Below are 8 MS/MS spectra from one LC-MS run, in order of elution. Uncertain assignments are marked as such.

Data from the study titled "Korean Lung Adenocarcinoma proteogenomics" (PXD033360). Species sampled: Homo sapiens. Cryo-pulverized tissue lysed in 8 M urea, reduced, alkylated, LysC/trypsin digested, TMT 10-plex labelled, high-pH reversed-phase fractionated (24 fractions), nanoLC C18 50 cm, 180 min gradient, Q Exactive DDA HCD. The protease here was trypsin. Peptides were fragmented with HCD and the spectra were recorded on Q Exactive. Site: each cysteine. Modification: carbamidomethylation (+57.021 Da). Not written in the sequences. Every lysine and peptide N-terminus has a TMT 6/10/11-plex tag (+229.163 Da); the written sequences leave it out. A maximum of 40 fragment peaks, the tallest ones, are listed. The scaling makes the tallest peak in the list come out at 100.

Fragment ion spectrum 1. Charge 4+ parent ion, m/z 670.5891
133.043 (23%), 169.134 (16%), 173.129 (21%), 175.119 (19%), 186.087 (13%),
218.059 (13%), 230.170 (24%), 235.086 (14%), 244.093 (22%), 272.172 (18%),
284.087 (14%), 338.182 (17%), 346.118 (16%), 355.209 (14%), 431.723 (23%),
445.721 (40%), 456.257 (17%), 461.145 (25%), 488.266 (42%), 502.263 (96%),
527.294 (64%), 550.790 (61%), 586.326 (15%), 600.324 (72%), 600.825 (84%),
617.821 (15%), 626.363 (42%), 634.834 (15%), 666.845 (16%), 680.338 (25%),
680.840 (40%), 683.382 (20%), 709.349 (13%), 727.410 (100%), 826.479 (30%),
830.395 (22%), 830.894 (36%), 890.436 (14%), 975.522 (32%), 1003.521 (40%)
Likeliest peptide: RQECSIPVCGQDQVTVAM(ox)TPR selected as M+2 [85%]
Modified residues: oxidation on M18
Formula: C106[13C]4H186N33[15N]O37S3
Intensity explained: 77%
Precursor neutral mass: 2678.327 Da (M+2 peak)
Peak annotations:
133.043 (23%) <imm(C(cam))>, 169.134 (16%) <unknown>, 173.129 (21%) <unknown>, 175.119 (19%) <y1>, 186.087 (13%) <unknown>,
218.059 (13%) <unknown>, 230.170 (24%) <tag ion>, 235.086 (14%) <unknown>, 244.093 (22%) <unknown>, 272.172 (18%) <y2>,
284.087 (14%) <unknown>, 338.182 (17%) <unknown>, 346.118 (16%) <CGQ internal>, 355.209 (14%) <y3-H2O>, 431.723 (23%) <unknown>,
445.721 (40%) <b5²⁺>, 456.257 (17%) <y4-CH4SO>, 461.145 (25%) <CGQD internal>, 488.266 (42%) <unknown>, 502.263 (96%) <b6²⁺>,
527.294 (64%) <y5-CH4SO>, 550.790 (61%) <b7²⁺>, 586.326 (15%) <unknown>, 600.324 (72%) <b8²⁺>, 600.825 (84%) <b8²⁺ iso1>,
617.821 (15%) <unknown>, 626.363 (42%) <y6-CH4SO>, 634.834 (15%) <unknown>, 666.845 (16%) <unknown>, 680.338 (25%) <b9²⁺>,
680.840 (40%) <b9²⁺ iso1>, 683.382 (20%) <unknown>, 709.349 (13%) <unknown>, 727.410 (100%) <y7-CH4SO>, 826.479 (30%) <y8-CH4SO>,
830.395 (22%) <b12²⁺>, 830.894 (36%) <b12²⁺ iso1>, 890.436 (14%) <b5>, 975.522 (32%) <a6>, 1003.521 (40%) <b6>

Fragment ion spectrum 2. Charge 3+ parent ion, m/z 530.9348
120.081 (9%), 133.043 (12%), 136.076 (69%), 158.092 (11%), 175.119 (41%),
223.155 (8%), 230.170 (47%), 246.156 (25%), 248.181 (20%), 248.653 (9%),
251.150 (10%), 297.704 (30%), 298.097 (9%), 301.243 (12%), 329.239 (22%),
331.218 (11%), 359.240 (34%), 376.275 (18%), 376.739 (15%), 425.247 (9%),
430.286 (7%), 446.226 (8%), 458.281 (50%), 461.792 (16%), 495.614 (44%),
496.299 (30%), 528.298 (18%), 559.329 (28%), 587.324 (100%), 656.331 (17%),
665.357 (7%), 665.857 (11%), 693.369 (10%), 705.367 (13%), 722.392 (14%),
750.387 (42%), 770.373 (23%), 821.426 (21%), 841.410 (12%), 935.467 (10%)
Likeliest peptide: VEEYANCHLAR [99%]
Modified residues: only the fixed ones
Formula: C65[13C]4H108N19[15N]O21S
Intensity explained: 73%
Precursor neutral mass: 1589.783 Da
Peptide ends: one end was not made by the enzyme
Peak annotations:
120.081 (9%) <unknown>, 133.043 (12%) <imm(C(cam))>, 136.076 (69%) <imm(Y)>, 158.092 (11%) <y1-NH3>, 175.119 (41%) <y1>,
223.155 (8%) <HL-CO internal>, 230.170 (47%) <tag ion>, 246.156 (25%) <y2>, 248.181 (20%) <unknown>, 248.653 (9%) <y4²⁺>,
251.150 (10%) <HL internal>, 297.704 (30%) <unknown>, 298.097 (9%) <CH internal>, 301.243 (12%) <a1>, 329.239 (22%) <b1>,
331.218 (11%) <unknown>, 359.240 (34%) <y3>, 376.275 (18%) <unknown>, 376.739 (15%) <unknown>, 425.247 (9%) <unknown>,
430.286 (7%) <a2>, 446.226 (8%) <unknown>, 458.281 (50%) <b2>, 461.792 (16%) <unknown>, 495.614 (44%) <unknown>,
496.299 (30%) <y4>, 528.298 (18%) <unknown>, 559.329 (28%) <a3>, 587.324 (100%) <b3>, 656.331 (17%) <y5>,
665.357 (7%) <unknown>, 665.857 (11%) <unknown>, 693.369 (10%) <unknown>, 705.367 (13%) <unknown>, 722.392 (14%) <a4>,
750.387 (42%) <b4>, 770.373 (23%) <y6>, 821.426 (21%) <b5>, 841.410 (12%) <y7>, 935.467 (10%) <b6>

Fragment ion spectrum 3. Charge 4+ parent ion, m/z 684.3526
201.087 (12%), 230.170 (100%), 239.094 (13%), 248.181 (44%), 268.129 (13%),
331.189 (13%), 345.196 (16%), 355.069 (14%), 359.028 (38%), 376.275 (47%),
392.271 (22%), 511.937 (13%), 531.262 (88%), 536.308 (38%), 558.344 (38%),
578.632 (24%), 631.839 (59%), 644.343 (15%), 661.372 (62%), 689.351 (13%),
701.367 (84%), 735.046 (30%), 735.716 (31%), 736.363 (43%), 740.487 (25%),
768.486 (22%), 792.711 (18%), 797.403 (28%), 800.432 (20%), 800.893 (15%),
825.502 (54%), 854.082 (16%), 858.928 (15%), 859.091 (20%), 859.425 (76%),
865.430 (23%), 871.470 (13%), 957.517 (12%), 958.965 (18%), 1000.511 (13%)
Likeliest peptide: DADIGVAEAERDAGIREAECK selected as M+1 [99%]
Modified residues: only the fixed ones
Formula: C107[13C]8H191N31[15N]2O41S
Intensity explained: 60%
Precursor neutral mass: 2733.381 Da (M+1 peak)
Peak annotations:
201.087 (12%) <AE internal>, 230.170 (100%) <tag ion>, 239.094 (13%) <unknown>, 248.181 (44%) <unknown>, 268.129 (13%) <unknown>,
331.189 (13%) <unknown>, 345.196 (16%) <b1>, 355.069 (14%) <unknown>, 359.028 (38%) <unknown>, 376.275 (47%) <y1>,
392.271 (22%) <unknown>, 511.937 (13%) <y11³⁺>, 531.262 (88%) <b3>, 536.308 (38%) <y2>, 558.344 (38%) <unknown>,
578.632 (24%) <y13³⁺>, 631.839 (59%) <y9²⁺>, 644.343 (15%) <b4>, 661.372 (62%) <unknown>, 689.351 (13%) <y10²⁺>,
701.367 (84%) <b5>, 735.046 (30%) <y18³⁺>, 735.716 (31%) <unknown>, 736.363 (43%) <b12²⁺>, 740.487 (25%) <unknown>,
768.486 (22%) <unknown>, 792.711 (18%) <unknown>, 797.403 (28%) <unknown>, 800.432 (20%) <b6>, 800.893 (15%) <unknown>,
825.502 (54%) <unknown>, 854.082 (16%) <unknown>, 858.928 (15%) <y13-NH3²⁺>, 859.091 (20%) <unknown>, 859.425 (76%) <y13-NH3²⁺ iso1>,
865.430 (23%) <y5>, 871.470 (13%) <b7>, 957.517 (12%) <unknown>, 958.965 (18%) <y15-NH3²⁺>, 1000.511 (13%) <b8>

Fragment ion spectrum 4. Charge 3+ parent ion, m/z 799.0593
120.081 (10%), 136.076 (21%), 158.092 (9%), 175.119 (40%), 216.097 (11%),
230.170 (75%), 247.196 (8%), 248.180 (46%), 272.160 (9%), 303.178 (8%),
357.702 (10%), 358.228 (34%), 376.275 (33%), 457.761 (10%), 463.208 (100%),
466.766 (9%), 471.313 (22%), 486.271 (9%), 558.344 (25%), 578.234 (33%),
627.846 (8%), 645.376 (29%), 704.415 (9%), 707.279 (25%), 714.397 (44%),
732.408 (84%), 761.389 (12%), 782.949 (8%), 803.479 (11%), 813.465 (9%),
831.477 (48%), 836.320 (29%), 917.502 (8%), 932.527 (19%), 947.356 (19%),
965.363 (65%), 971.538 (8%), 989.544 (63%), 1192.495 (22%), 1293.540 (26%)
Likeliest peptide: QLSSSVTGLTNIEEEN(deam)CQR [99%]
Modified residues: deamidation on N16
Formula: C94[13C]4H164N27[15N]O39S
Intensity explained: 82%
Precursor neutral mass: 2394.156 Da
Peak annotations:
120.081 (10%) <unknown>, 136.076 (21%) <unknown>, 158.092 (9%) <y1-NH3>, 175.119 (40%) <y1>, 216.097 (11%) <TN internal>,
230.170 (75%) <tag ion>, 247.196 (8%) <unknown>, 248.180 (46%) <unknown>, 272.160 (9%) <TGL internal>, 303.178 (8%) <y2>,
357.702 (10%) <unknown>, 358.228 (34%) <b1>, 376.275 (33%) <unknown>, 457.761 (10%) <unknown>, 463.208 (100%) <y3>,
466.766 (9%) <unknown>, 471.313 (22%) <b2>, 486.271 (9%) <unknown>, 558.344 (25%) <b3>, 578.234 (33%) <y4>,
627.846 (8%) <unknown>, 645.376 (29%) <b4>, 704.415 (9%) <a5>, 707.279 (25%) <y5>, 714.397 (44%) <b5-H2O>,
732.408 (84%) <b5>, 761.389 (12%) <unknown>, 782.949 (8%) <unknown>, 803.479 (11%) <a6>, 813.465 (9%) <b6-H2O>,
831.477 (48%) <b6>, 836.320 (29%) <y6>, 917.502 (8%) <unknown>, 932.527 (19%) <b7>, 947.356 (19%) <y7-H2O>,
965.363 (65%) <y7>, 971.538 (8%) <b8-H2O>, 989.544 (63%) <b8>, 1192.495 (22%) <y9>, 1293.540 (26%) <y10>

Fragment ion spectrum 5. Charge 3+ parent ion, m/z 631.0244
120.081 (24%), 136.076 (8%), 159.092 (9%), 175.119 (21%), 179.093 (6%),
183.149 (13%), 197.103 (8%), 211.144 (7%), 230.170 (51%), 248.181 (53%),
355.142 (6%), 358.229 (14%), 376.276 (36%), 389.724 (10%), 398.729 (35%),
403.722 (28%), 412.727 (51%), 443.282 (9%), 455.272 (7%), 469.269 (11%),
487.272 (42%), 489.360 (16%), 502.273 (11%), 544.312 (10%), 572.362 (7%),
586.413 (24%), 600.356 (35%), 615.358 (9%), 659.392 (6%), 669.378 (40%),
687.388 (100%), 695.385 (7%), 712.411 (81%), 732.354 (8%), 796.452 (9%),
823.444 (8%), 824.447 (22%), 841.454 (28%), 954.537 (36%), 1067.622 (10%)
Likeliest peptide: QEISHLIEPLANAAR [99%]
Modified residues: only the fixed ones
Formula: C80[13C]4H140N23[15N]O25
Intensity explained: 70%
Precursor neutral mass: 1890.051 Da
Peptide ends: one end was not made by the enzyme
Peak annotations:
120.081 (24%) <unknown>, 136.076 (8%) <unknown>, 159.092 (9%) <unknown>, 175.119 (21%) <y1>, 179.093 (6%) <unknown>,
183.149 (13%) <PL-CO internal>, 197.103 (8%) <unknown>, 211.144 (7%) <PL internal>, 230.170 (51%) <tag ion>, 248.181 (53%) <unknown>,
355.142 (6%) <unknown>, 358.229 (14%) <b1>, 376.276 (36%) <unknown>, 389.724 (10%) <unknown>, 398.729 (35%) <unknown>,
403.722 (28%) <b5-H2O²⁺>, 412.727 (51%) <b5²⁺>, 443.282 (9%) <unknown>, 455.272 (7%) <unknown>, 469.269 (11%) <b6²⁺>,
487.272 (42%) <b2>, 489.360 (16%) <unknown>, 502.273 (11%) <y5>, 544.312 (10%) <unknown>, 572.362 (7%) <a3>,
586.413 (24%) <unknown>, 600.356 (35%) <b3>, 615.358 (9%) <y6>, 659.392 (6%) <a4>, 669.378 (40%) <b4-H2O>,
687.388 (100%) <b4>, 695.385 (7%) <y7-NH3>, 712.411 (81%) <y7>, 732.354 (8%) <unknown>, 796.452 (9%) <a5>,
823.444 (8%) <unknown>, 824.447 (22%) <b5>, 841.454 (28%) <y8>, 954.537 (36%) <y9>, 1067.622 (10%) <y10>

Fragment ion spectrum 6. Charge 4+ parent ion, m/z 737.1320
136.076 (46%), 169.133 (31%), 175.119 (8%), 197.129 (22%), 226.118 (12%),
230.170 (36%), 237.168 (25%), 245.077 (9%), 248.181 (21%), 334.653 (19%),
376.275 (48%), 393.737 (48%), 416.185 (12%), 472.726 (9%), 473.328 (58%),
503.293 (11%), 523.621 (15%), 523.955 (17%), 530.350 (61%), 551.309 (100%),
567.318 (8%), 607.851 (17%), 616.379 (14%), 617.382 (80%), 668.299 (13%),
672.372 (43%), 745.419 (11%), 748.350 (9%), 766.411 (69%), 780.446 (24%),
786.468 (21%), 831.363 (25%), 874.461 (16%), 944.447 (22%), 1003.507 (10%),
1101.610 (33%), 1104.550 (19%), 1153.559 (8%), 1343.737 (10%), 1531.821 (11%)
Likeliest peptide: RSVVDSLDIESM(ox)TIEDEYSGPK selected as M+1 [90%]
Modified residues: oxidation on M12
Formula: C120[13C]8H208N28[15N]2O46S
Intensity explained: 62%
Precursor neutral mass: 2944.499 Da (M+1 peak)
Peak annotations:
136.076 (46%) <imm(Y)>, 169.133 (31%) <unknown>, 175.119 (8%) <unknown>, 197.129 (22%) <unknown>, 226.118 (12%) <unknown>,
230.170 (36%) <tag ion>, 237.168 (25%) <y2²⁺>, 245.077 (9%) <ED internal>, 248.181 (21%) <unknown>, 334.653 (19%) <unknown>,
376.275 (48%) <y1>, 393.737 (48%) <b5²⁺>, 416.185 (12%) <unknown>, 472.726 (9%) <unknown>, 473.328 (58%) <y2>,
503.293 (11%) <unknown>, 523.621 (15%) <unknown>, 523.955 (17%) <unknown>, 530.350 (61%) <y3>, 551.309 (100%) <b8²⁺>,
567.318 (8%) <unknown>, 607.851 (17%) <b9²⁺>, 616.379 (14%) <unknown>, 617.382 (80%) <y4>, 668.299 (13%) <unknown>,
672.372 (43%) <b10²⁺>, 745.419 (11%) <unknown>, 748.350 (9%) <unknown>, 766.411 (69%) <unknown>, 780.446 (24%) <y5>,
786.468 (21%) <b5>, 831.363 (25%) <unknown>, 874.461 (16%) <unknown>, 944.447 (22%) <unknown>, 1003.507 (10%) <unknown>,
1101.610 (33%) <b8>, 1104.550 (19%) <unknown>, 1153.559 (8%) <y8>, 1343.737 (10%) <b10>, 1531.821 (11%) <unknown>

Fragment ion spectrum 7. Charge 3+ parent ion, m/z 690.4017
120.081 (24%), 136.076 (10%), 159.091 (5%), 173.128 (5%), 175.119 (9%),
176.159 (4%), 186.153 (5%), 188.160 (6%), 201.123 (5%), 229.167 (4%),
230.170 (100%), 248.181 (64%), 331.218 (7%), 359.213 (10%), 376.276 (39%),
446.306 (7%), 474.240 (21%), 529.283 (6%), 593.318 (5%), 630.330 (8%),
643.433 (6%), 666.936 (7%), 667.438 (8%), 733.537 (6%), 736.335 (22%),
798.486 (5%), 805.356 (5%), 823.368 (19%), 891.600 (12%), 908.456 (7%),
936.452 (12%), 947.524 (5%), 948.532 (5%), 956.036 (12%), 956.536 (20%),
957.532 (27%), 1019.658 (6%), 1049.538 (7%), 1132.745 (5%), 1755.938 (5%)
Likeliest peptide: EDFDSLLQSAKK selected as M+1 [99%]
Modified residues: only the fixed ones
Formula: C84[13C]12H157N18[15N]3O28
Intensity explained: 60%
Precursor neutral mass: 2068.183 Da (M+1 peak)
Peak annotations:
120.081 (24%) <imm(F)>, 136.076 (10%) <unknown>, 159.091 (5%) <unknown>, 173.128 (5%) <unknown>, 175.119 (9%) <unknown>,
176.159 (4%) <unknown>, 186.153 (5%) <unknown>, 188.160 (6%) <unknown>, 201.123 (5%) <unknown>, 229.167 (4%) <unknown>,
230.170 (100%) <tag ion>, 248.181 (64%) <unknown>, 331.218 (7%) <a1>, 359.213 (10%) <b1>, 376.276 (39%) <y1>,
446.306 (7%) <y4²⁺>, 474.240 (21%) <b2>, 529.283 (6%) <unknown>, 593.318 (5%) <a3>, 630.330 (8%) <unknown>,
643.433 (6%) <unknown>, 666.936 (7%) <y8²⁺>, 667.438 (8%) <y8²⁺ iso1>, 733.537 (6%) <y2>, 736.335 (22%) <b4>,
798.486 (5%) <unknown>, 805.356 (5%) <b5-H2O>, 823.368 (19%) <b5>, 891.600 (12%) <y4>, 908.456 (7%) <a6>,
936.452 (12%) <b6>, 947.524 (5%) <unknown>, 948.532 (5%) <unknown>, 956.036 (12%) <unknown>, 956.536 (20%) <unknown>,
957.532 (27%) <unknown>, 1019.658 (6%) <y5>, 1049.538 (7%) <b7>, 1132.745 (5%) <y6>, 1755.938 (5%) <unknown>

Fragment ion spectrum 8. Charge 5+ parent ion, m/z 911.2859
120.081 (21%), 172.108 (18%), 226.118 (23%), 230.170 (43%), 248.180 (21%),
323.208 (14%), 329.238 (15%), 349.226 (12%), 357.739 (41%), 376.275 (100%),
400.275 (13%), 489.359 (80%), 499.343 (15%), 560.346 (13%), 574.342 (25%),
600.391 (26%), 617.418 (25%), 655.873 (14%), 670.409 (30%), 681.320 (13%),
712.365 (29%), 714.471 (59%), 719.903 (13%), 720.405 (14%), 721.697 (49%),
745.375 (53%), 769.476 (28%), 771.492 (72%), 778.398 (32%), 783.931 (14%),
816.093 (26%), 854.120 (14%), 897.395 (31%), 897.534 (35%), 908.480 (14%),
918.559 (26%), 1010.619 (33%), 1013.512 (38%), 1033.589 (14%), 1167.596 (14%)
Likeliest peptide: VAVNGVQLHYQQTGEGDHAVLLLP(ox)GMLGSGETDFGPQLK selected as M+2 [70%]; or VAVNGVQLHYQQTGEGDHAVLLLPGM(ox)LGSGETDFGPQLK selected as M+2 [30%]
The fragments leave the site open.
Precursor neutral mass: 4551.393 Da (M+2 peak)
Peak annotations for the leading candidate:
120.081 (21%) <imm(F)>, 172.108 (18%) <unknown>, 226.118 (23%) <PQ internal>, 230.170 (43%) <tag ion>, 248.180 (21%) <unknown>,
323.208 (14%) <unknown>, 329.238 (15%) <b1>, 349.226 (12%) <y4-NH3²⁺>, 357.739 (41%) <y4²⁺>, 376.275 (100%) <y1>,
400.275 (13%) <b2>, 489.359 (80%) <y2>, 499.343 (15%) <b3>, 560.346 (13%) <unknown>, 574.342 (25%) <b9²⁺>,
600.391 (26%) <y3-NH3>, 617.418 (25%) <y3>, 655.873 (14%) <b10²⁺>, 670.409 (30%) <b5>, 681.320 (13%) <unknown>,
712.365 (29%) <unknown>, 714.471 (59%) <y4>, 719.903 (13%) <b11²⁺>, 720.405 (14%) <b11²⁺ iso1>, 721.697 (49%) <b18³⁺>,
745.375 (53%) <b19³⁺>, 769.476 (28%) <b6>, 771.492 (72%) <y5>, 778.398 (32%) <b20³⁺>, 783.931 (14%) <b12²⁺>,
816.093 (26%) <b21³⁺>, 854.120 (14%) <unknown>, 897.395 (31%) <unknown>, 897.534 (35%) <b7>, 908.480 (14%) <unknown>,
918.559 (26%) <y6>, 1010.619 (33%) <b8>, 1013.512 (38%) <b17²⁺>, 1033.589 (14%) <y7>, 1167.596 (14%) <unknown>